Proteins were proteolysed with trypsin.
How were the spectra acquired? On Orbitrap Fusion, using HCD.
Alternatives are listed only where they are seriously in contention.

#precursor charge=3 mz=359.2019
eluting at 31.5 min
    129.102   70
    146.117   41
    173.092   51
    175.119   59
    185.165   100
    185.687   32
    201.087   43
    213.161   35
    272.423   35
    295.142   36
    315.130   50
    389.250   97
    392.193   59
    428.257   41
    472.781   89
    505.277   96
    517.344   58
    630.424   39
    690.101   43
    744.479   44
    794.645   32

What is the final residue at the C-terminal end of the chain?
Arginine (R).

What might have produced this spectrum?
MAENIKLTR
Estimated probability: 99%

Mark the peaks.
m/z 175.119: y1
m/z 315.130: int(AEN)
m/z 389.250: y3
m/z 428.257: y7-18^2
m/z 472.781: y8^2
m/z 517.344: y4
m/z 630.424: y5
m/z 744.479: y6